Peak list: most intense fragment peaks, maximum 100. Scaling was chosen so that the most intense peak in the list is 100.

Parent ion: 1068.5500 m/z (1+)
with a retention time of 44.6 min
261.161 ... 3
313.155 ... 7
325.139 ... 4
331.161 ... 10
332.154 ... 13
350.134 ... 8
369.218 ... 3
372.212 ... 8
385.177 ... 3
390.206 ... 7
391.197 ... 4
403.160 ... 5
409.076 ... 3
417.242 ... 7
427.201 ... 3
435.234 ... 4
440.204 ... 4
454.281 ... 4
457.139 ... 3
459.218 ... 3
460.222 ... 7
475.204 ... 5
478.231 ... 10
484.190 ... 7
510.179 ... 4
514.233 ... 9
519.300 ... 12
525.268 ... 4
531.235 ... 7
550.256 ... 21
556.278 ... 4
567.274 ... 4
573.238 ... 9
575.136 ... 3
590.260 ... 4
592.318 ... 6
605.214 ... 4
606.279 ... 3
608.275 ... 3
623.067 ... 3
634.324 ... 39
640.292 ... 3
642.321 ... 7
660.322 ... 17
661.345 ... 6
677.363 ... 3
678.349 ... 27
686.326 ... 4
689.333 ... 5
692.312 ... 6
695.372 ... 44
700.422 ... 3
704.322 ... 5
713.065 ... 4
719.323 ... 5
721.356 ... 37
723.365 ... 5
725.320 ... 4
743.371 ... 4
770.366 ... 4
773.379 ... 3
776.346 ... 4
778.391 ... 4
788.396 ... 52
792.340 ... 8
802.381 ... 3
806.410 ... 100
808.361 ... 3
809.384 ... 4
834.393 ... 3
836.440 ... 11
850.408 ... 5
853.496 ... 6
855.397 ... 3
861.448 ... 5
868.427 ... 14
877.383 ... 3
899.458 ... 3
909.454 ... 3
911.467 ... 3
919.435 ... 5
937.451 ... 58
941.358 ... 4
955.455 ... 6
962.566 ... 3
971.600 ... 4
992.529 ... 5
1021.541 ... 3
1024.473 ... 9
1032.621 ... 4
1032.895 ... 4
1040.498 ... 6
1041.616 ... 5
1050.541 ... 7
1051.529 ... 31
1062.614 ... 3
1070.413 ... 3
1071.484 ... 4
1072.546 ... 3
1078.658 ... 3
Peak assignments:
y3+ +QMI: 391.20
y4+ +K: 519.30
y5+ +D: 634.32
y6+ +S: 721.36
y7+ +F: 868.43
b4+: 435.23
b5+ +D: 550.26
b6+ +K: 678.35
b7+ +Q: 806.41
b8+ +M: 937.45
y6-NH3+: 704.32
y7-H2O+: 850.41
b7-H2O+: 788.40
b8-H2O+: 919.44
a8+: 909.45
precursor-H2O+: 1050.54
precursor-NH3+: 1051.53
internal-LF: 261.16
internal-SDK-H2O: 313.16
internal-SDK: 331.16
internal-FSD: 350.13
internal-SDKQ: 459.22
internal-FSDK: 478.23
Candidate sequences:
1) SLFSDKQMI (0.99)
Modifications: none
Formula: C47H77N11O15S
Backbone bonds with an ion: 7 of 8
Source protein: DNA replication licensing factor MCM4 (MCM4, P33991)
Residues: 344-352
Neutral mass: 1067.543 Da
Residues whose order the peaks leave open: S1-L2

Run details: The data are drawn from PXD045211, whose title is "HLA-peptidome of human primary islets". Taxon: Homo sapiens. The sample: material: pancreatic islets; clinical group: non-diabetic donor; treatment: none (untreated); extract: HLA class I-bound peptides (W6/32 immunoprecipitation). The samples were not digested with a protease. The instrument was timsTOF SCP.